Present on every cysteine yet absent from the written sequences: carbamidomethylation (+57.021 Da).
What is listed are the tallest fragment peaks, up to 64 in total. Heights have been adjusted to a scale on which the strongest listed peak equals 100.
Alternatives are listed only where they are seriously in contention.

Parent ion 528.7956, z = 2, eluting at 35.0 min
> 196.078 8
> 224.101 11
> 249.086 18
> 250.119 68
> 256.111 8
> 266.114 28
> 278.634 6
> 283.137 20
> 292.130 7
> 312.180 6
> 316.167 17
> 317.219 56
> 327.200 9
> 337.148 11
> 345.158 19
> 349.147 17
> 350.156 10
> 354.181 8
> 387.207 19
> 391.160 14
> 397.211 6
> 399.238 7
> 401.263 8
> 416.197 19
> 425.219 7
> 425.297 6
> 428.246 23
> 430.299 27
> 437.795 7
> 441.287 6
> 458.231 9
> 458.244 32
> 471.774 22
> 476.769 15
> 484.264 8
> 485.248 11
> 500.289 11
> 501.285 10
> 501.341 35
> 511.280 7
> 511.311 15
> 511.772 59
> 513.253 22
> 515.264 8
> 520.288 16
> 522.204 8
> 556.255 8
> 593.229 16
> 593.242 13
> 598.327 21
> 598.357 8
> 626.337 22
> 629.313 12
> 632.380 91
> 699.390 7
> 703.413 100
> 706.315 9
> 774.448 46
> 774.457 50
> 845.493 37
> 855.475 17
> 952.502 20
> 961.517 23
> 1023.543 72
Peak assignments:
b3-NH3 266.114
b3 283.137
int. MAL 316.167
y3 317.219
b4-NH3 337.148
int. AAAM 345.158
b4 354.181
int. AMAL 387.207
b5 425.219
y4 430.299
y10++ 471.774
y5 501.341
int. PAAAMA 513.253
p-NH3++ 520.288
b6 556.255
y6 632.380
y7 703.413
y8 774.457
y9 845.493
Hits:
#1 NPAAAMALIGK | 99%
Chemical formula: C46H81N13O13S
Share of listed intensity explained: 44%
Bond coverage: 8 of 10
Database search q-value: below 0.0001
Organism: Caulobacter vibrioides
Neutral mass: 1055.577 Da

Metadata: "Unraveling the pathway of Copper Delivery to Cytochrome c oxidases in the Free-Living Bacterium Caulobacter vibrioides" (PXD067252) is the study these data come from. The sample derives from Caulobacter vibrioides NA1000. Experimental condition: strain: NA1000; material: whole cells. Proteolysis: trypsin. The data come from timsTOF Pro.